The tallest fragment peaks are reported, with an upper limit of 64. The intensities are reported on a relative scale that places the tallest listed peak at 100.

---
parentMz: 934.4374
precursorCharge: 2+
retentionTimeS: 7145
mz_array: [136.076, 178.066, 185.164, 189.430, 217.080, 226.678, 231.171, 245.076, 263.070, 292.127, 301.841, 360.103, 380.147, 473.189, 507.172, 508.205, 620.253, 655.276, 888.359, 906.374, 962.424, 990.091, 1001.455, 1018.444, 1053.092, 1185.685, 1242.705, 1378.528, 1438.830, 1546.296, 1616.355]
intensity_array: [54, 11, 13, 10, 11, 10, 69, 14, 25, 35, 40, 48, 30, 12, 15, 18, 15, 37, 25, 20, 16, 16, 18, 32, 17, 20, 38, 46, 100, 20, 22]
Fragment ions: 231.171 [y2 +VL], 217.080 [b2 +TD], 380.147 [b3 +Y], 508.205 [b4 +Q], 655.276 [b5 +F], 1018.444 [b8 +SYI], 360.103 [internal DED], 473.189 [internal IDED], 507.172 [internal DEDF], 136.076 [Y immonium]
Possible identities:
- TDYQFSYIDEDFLVL	fairly high
Modified residues: none | Theoretical neutral mass: 1866.8564 Da | Precursor error: +2.1 ppm | Matched intensity: 38% | Bonds covered: 6 of 14 | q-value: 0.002 | From protein: Eukaryotic translation initiation factor 5A (SMACR_01714, A0A8S9A1U8) | Measured neutral mass: 1866.860 Da | Stretches of unproven order: T1-D2, S6-I8, D9-L13, V14-L15

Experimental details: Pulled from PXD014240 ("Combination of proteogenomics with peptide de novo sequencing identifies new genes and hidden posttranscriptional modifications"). The sample was obtained from Sordaria macrospora. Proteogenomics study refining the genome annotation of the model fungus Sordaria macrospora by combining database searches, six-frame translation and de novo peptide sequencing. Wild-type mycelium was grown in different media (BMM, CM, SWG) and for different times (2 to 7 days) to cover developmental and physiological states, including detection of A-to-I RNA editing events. The proteins had been digested by trypsin.